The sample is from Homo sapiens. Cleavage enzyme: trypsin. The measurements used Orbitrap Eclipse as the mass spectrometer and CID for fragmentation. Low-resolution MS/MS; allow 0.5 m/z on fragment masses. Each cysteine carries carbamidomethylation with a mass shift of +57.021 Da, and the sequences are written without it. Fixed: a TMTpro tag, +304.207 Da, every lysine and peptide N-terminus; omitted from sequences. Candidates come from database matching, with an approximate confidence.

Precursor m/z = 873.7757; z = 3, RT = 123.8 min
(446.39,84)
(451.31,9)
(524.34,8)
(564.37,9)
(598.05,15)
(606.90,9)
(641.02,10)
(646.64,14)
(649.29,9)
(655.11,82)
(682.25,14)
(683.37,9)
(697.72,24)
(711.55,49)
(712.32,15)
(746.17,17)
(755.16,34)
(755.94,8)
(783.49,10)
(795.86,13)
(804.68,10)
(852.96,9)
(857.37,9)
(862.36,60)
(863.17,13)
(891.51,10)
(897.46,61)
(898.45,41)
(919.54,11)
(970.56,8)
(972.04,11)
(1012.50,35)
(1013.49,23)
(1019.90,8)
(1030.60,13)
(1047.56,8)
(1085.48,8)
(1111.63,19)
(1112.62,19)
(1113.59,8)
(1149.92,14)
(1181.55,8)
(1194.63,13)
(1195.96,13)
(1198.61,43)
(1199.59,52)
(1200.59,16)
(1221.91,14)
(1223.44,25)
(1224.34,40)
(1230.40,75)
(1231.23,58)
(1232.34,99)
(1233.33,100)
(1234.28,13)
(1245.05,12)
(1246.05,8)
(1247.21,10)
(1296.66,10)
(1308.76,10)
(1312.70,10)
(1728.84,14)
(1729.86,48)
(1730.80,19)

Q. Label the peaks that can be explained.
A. y5 = 682.25 | y6 +T = 783.49 | y7 +N = 897.46 | y8 +D = 1012.50 | y9 +V = 1111.63 | y10 +S = 1198.61 | y15 = 1728.84 | b5 = 891.51 | b5²⁺ = 446.39 | b7 +GV = 1047.56 | b7²⁺ = 524.34 | b8 +F = 1194.63 | b8²⁺ = 598.05 | b9 +N = 1308.76 | b9²⁺ = 655.11 | b10²⁺ +I = 711.55 | b11²⁺ +S = 755.16 | b12²⁺ +V = 804.68 | b13²⁺ +D = 862.36 | b18²⁺ = 1149.92 | b19²⁺ +F = 1223.44 | y10-NH3 = 1181.55 | b7-NH3 = 1030.60 | b11-H2O²⁺ = 746.17 | b13-H2O²⁺ = 852.96 | y7+i = 898.45 | y8+i = 1013.49

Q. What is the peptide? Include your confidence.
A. {"SVREDGVFNISVDNTCSLFR": "firm"}

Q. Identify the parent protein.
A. GMP synthase [glutamine-hydrolyzing] (GMPS, P49915), residues 122 to 141.

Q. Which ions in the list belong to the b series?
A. b5, b7, b8, b9, b10, b11, b12, b13, b18 and b19.